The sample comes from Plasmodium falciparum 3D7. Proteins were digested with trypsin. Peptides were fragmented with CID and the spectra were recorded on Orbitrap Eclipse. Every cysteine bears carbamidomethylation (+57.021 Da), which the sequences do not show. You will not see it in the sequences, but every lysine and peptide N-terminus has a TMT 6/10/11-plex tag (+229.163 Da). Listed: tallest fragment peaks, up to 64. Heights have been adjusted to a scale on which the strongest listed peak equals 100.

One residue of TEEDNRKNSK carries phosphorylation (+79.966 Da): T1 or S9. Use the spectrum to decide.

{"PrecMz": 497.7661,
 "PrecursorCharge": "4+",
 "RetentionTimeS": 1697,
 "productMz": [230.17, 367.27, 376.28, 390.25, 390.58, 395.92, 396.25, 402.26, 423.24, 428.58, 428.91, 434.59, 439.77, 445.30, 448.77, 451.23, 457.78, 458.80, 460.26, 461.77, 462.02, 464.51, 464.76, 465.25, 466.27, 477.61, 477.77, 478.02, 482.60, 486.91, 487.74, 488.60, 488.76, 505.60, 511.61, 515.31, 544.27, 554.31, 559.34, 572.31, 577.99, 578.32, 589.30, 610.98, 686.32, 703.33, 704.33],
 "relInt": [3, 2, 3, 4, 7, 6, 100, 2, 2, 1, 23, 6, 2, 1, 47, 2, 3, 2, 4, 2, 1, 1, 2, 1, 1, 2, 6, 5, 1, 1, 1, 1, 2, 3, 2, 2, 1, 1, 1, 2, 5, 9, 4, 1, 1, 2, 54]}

Ion evidence (y6³⁺ at 428.91, b3 at 589.30 and b4 at 704.33) fits S9, not T1. The site is S9, that is, TEEDNRKNS(+79.97)K.

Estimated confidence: almost certain
Marked peaks: cleaved tag at 230.17 | y1 at 376.28 | y6³⁺ at 428.91 | y2-H3PO4 at 445.30 | y4-H3PO4²⁺ at 458.80 | b2 at 460.26 | b8³⁺ at 482.60 | b6²⁺ at 487.74 | y3-H3PO4 at 559.34 | b3 at 589.30 | b4-H2O at 686.32 | b4 at 704.33